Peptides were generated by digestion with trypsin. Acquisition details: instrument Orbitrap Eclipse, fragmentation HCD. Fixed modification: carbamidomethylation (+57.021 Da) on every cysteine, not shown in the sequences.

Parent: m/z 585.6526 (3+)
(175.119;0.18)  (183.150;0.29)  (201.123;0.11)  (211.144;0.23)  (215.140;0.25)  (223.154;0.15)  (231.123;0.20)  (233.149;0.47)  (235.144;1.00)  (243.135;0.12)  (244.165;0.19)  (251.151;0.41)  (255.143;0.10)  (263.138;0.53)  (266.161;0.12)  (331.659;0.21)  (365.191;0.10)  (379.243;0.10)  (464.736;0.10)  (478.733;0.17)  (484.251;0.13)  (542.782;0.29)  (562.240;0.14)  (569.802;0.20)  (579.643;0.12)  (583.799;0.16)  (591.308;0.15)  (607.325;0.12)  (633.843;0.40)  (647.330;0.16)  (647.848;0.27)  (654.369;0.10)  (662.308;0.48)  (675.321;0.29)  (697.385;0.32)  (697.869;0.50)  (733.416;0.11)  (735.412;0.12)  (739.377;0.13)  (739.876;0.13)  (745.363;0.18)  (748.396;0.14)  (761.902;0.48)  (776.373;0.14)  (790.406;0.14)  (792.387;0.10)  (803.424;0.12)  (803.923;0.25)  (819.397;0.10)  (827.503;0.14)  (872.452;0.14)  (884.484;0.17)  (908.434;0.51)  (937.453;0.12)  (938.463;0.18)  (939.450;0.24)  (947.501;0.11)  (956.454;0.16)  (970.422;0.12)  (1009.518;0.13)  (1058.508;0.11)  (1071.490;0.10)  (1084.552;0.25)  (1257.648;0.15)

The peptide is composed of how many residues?
A total of 15 residues.

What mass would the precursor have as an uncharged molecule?
The value is 1753.936 Da, the product of (m/z − 1.00728) and 3.

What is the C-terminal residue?
L/I = leucine or isoleucine.

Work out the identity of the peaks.
y2 +TL = 233.149 | b2 +KH = 266.161 | b3 +L = 379.243 | b6 +EIN = 735.412 | b8 +PD = 947.501 | b9 +H = 1084.552 | b9 2+ = 542.782 | b10 2+ +P = 591.308 | b11 2+ +I = 647.848 | b12 2+ +V = 697.385 | b13 2+ +E = 761.902 | y2-H2O = 215.140 | b14-H2O 2+ = 803.424 | b14-NH3 2+ = 803.923 | parent-H2O 3+ = 579.643

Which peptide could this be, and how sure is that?
KHLEINPDHPIVETL
Match confidence: 0.99
Also possible: none

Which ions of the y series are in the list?
y2.

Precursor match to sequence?
From the calculated m/z, 585.6527, an error of -0.2 ppm follows.

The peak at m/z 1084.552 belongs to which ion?
The peak at m/z 1084.552 is b9: the first 9 residues (KHLEINPDH), charge 1+.